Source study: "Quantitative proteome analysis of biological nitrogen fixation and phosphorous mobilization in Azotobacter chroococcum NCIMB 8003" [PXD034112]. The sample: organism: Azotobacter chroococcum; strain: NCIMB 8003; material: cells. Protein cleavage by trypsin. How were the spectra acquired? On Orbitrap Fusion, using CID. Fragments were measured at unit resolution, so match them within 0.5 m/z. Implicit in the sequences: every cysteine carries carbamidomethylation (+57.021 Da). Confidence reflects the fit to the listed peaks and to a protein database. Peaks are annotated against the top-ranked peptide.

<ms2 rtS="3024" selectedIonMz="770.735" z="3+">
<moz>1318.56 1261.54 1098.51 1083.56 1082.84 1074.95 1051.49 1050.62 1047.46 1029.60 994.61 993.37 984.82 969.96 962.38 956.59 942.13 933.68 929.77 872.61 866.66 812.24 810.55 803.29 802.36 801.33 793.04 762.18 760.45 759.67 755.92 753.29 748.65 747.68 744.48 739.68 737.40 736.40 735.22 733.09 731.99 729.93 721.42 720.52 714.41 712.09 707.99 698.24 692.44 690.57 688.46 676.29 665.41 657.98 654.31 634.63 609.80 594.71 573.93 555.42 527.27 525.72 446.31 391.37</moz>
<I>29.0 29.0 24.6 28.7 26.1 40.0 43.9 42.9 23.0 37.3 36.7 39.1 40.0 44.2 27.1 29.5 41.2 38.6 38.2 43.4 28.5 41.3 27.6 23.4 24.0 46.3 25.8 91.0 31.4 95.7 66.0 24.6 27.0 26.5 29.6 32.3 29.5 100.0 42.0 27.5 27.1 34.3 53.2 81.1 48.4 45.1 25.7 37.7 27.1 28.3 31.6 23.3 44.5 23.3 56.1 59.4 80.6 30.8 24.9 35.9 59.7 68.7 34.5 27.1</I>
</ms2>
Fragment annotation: y7++ = 391.37, b4 = 446.31, y12++ = 634.63, y19+++ = 665.41, b6 = 688.46, y20+++ = 698.24, b14++ = 707.99, b7 = 801.33, b7 isotope = 802.36, y16++ = 812.24, b8 = 872.61, y9 = 993.37, y10 = 1050.62, b21++ = 1082.84
Proposed peptide: SMVKEIIAGNGCGPDGDHVLLK
Posterior probability: 0.99
Close rivals: none close
PTMs: only the fixed ones
Calculated monoisotopic mass: 2309.1508 Da
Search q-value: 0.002
Neutral mass: 2309.183 Da